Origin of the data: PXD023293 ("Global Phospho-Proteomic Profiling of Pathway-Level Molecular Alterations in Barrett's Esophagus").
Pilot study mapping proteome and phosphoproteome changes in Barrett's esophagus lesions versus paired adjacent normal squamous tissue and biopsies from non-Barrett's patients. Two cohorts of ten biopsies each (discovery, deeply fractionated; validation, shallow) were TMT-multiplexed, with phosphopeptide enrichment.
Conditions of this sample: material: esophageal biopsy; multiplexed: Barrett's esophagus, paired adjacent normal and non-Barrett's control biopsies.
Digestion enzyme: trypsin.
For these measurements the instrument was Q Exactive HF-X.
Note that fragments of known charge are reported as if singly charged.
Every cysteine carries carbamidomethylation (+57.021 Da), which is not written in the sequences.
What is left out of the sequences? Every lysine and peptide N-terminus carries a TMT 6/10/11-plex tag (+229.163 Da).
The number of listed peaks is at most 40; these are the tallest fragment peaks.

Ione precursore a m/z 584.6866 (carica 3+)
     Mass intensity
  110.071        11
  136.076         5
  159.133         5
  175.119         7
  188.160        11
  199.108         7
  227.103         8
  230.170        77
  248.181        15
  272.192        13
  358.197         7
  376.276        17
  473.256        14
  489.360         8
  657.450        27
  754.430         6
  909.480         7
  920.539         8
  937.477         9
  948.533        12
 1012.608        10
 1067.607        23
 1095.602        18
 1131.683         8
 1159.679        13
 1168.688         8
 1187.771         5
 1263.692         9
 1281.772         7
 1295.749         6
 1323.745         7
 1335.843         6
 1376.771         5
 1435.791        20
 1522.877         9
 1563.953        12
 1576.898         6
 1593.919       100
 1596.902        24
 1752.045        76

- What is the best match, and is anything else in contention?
  SCNKFPAIK - near certain, 98%

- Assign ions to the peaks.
  tag ion 230.170; y3-NH3^2 272.192; y1 376.276; y2 489.360; y4 657.450; a4 920.539; b4 948.533; a5 1067.607; b5 1095.602; b7 1263.692; b8 1376.771; precursor 1752.045